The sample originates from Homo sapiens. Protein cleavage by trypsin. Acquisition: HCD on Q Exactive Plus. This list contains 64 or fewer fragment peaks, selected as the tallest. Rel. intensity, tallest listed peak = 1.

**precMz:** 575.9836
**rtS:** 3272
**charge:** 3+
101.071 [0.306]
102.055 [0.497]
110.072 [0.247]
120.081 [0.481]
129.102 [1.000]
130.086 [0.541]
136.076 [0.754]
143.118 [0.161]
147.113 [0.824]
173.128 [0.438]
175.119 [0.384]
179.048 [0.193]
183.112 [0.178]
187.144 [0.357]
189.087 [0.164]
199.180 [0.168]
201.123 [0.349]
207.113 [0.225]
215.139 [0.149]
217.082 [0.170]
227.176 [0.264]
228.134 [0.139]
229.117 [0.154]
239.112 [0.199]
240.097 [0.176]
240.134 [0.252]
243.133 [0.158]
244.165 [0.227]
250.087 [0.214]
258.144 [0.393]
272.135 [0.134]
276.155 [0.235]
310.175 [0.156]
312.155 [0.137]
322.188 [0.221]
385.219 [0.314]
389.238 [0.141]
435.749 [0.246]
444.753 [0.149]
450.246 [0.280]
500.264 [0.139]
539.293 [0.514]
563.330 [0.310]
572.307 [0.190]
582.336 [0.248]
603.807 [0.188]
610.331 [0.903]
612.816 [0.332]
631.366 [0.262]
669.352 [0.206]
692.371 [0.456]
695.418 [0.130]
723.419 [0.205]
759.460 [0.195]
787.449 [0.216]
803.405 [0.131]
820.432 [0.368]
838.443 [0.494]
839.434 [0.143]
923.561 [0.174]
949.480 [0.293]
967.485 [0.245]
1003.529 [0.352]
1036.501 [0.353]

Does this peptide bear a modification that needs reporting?
No reportable modification.

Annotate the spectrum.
[(102.055, "imm E"), (129.102, "y1-H2O"), (130.086, "y1-NH3"), (147.113, "y1"), (199.180, "int LI-CO"), (201.123, "int DL-CO"), (215.139, "int EL-CO"), (227.176, "int LI"), (229.117, "int DL"), (243.133, "int EL"), (258.144, "y2-H2O"), (272.135, "b2"), (276.155, "y2"), (385.219, "b3"), (389.238, "y3"), (435.749, "y7-H2O^2+"), (444.753, "y7^2+"), (539.293, "b5"), (582.336, "a6"), (603.807, "b11-H2O^2+"), (610.331, "b6"), (612.816, "b11^2+"), (631.366, "y5"), (669.352, "b12^2+"), (695.418, "a7"), (723.419, "b7"), (759.460, "y6"), (820.432, "b8-H2O"), (838.443, "b8"), (949.480, "b9-H2O"), (967.485, "b9"), (1003.529, "y8")]

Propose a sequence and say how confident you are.
- RDLPGALDEKELIEK: 99%

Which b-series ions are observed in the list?
b2, b3, b5, b6, b7, b8, b9, b11 and b12.

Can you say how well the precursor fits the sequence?
Computed m/z 575.9842, giving -1.1 ppm error.